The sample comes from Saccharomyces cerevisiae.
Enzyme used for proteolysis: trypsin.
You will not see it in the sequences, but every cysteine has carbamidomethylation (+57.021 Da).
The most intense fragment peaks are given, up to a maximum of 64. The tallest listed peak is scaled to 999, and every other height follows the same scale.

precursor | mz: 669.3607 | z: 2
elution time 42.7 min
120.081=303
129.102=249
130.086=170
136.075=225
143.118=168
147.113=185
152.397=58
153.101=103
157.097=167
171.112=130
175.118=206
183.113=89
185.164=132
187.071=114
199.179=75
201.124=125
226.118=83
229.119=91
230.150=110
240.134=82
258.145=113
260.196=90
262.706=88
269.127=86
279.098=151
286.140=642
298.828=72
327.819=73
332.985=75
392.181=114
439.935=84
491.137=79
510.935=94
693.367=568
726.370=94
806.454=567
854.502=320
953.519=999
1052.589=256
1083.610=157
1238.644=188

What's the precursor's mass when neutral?
From (m/z − 1.00728) × 2 we get 1336.707 Da.

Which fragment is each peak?
mz,ion
953.519,y7
286.140,b3
693.367,y5
806.454,y6
120.081,F immonium
1052.589,y8
129.102,a2
136.075,Y immonium
175.118,y1
1238.644,y10
157.097,b2
201.124,internal EV-CO
187.071,internal GE
258.145,a3
229.119,internal EV

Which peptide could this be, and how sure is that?
VGEVFINYIQR
Confidence: 90%
Next best: -